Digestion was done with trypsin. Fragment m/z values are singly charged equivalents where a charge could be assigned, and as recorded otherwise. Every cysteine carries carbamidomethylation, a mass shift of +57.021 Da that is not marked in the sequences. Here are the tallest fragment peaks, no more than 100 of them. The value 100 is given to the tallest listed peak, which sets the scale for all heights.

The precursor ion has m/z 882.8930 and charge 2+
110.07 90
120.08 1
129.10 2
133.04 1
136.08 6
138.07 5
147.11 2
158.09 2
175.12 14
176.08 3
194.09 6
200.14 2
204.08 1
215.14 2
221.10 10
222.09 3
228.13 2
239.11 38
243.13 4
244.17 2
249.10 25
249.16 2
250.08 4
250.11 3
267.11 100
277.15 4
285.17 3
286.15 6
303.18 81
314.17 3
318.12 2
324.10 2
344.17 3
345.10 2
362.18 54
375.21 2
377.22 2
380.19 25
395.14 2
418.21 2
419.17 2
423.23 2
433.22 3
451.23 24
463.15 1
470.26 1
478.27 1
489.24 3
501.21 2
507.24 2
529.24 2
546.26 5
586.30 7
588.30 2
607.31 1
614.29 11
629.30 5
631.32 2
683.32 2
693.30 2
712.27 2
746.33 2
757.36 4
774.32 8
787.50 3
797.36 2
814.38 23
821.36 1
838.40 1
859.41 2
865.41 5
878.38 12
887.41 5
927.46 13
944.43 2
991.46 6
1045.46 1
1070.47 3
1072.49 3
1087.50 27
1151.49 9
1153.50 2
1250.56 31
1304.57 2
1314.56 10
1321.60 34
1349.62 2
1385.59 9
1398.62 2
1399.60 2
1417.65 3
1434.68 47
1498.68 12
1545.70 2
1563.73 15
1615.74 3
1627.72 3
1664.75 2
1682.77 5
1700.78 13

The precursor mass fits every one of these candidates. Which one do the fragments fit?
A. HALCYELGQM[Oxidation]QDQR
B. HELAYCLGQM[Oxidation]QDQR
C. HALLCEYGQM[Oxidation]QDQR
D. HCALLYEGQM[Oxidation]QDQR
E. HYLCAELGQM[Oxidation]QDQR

Choose B, HELAYCLGQM[Oxidation]QDQR. b and y ions matched in the spectrum: 13 for A, 21 for B, 11 for C, 11 for D and 13 for E.

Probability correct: 0.99
Peak identities: 175.12 y1+; 303.18 y2+; 418.21 y3+; 546.26 y4+; 693.30 y5+; 821.36 y6+; 878.38 y7+; 991.46 y8+; 1151.49 y9+; 1314.56 y10+; 1385.59 y11+; 1498.68 y12+; 1627.72 y13+; 267.11 b2+; 380.19 b3+; 451.23 b4+; 614.29 b5+; 774.32 b6+; 887.41 b7+; 944.43 b8+; 1072.49 b9+; 158.09 y1-NH3+; 285.17 y2-H2O+; 286.15 y2-NH3+; 529.24 y4-NH3+; 629.30 y5-CH4SO+; 757.36 y6-CH4SO+; 814.38 y7-CH4SO+; 927.46 y8-CH4SO+; 1087.50 y9-CH4SO+; 1250.56 y10-CH4SO+; 1321.60 y11-CH4SO+; 1434.68 y12-CH4SO+; 1563.73 y13-CH4SO+; 249.10 b2-H2O+; 362.18 b3-H2O+; 433.22 b4-H2O+; 1398.62 b12-CH4SO+; 239.11 a2+; 423.23 a4+; 586.30 a5+; 746.33 a6+; 859.41 a7+; 215.14 internal-EL-CO; 243.13 internal-EL; 314.17 internal-ELA; 324.10 internal-YC; 395.14 internal-AYC; 110.07 imm H; 133.04 imm C(cam); 136.08 imm Y